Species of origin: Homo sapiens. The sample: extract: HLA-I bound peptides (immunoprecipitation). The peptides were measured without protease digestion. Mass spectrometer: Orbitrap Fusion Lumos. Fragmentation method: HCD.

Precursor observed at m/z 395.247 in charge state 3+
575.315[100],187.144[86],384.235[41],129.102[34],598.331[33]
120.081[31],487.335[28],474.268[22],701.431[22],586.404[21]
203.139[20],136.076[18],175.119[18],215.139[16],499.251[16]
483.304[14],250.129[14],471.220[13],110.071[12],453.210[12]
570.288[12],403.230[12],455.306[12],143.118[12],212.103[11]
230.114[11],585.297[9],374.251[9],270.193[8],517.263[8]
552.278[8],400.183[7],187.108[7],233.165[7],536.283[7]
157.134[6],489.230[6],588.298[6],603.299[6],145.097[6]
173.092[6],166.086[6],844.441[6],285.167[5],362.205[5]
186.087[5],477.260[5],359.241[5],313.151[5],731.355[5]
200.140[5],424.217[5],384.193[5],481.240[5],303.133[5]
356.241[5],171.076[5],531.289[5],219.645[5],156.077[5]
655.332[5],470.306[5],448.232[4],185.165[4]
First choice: RLNVDVIRAK
Certainty: 0.99
Intensity explained: 27% | Organism: Homo sapiens | Neutral mass: 1182.719 Da
What each peak is:
| m/z | ion |
|---|---|
| 384.235 | b3+ |
| 129.102 | y1-H2O+ |
| 598.331 | b5+ |
| 487.335 | y4+ |
| 701.431 | y6+ |
| 586.404 | y5+ |
| 483.304 | b4+ |
| 455.306 | a4+ |
| 374.251 | y3+ |
| 270.193 | b2+ |
| 200.140 | y2-H2O+ |
| 356.241 | a3+ |
| 470.306 | y4-NH3+ |